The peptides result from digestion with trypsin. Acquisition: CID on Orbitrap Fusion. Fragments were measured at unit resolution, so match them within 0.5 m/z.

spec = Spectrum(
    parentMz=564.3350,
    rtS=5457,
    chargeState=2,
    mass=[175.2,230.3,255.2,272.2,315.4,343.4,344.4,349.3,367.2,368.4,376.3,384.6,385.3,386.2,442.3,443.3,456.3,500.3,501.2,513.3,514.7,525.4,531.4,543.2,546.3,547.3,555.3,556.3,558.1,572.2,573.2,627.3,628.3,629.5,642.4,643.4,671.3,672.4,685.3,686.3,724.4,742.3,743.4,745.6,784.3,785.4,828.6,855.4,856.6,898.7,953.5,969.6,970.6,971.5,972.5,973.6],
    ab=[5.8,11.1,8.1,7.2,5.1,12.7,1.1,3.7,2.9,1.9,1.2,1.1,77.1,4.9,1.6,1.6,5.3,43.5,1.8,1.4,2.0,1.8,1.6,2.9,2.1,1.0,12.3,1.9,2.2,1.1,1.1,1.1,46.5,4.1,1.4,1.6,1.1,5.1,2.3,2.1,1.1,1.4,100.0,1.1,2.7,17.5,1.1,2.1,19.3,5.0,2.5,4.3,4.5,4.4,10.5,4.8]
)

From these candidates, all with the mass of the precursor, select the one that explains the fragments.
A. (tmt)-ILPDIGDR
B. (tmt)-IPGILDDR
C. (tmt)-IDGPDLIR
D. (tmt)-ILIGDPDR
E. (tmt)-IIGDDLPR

Selected: E, (tmt)-IIGDDLPR.

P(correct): 0.99
Ion assignments: {"y1": 175.2, "y2": 272.2, "y3": 385.3, "y4": 500.3, "y6": 672.4, "y7": 785.4, "b1": 343.4, "b2": 456.3, "b4": 628.3, "b5": 743.4, "b6": 856.6, "b7": 953.5, "y2-NH3": 255.2, "y3-H2O": 367.2, "a1": 315.4, "precursor-H2O²⁺": 555.3, "y3 isotope": 386.2, "y4 isotope": 501.2, "b4 isotope": 629.5}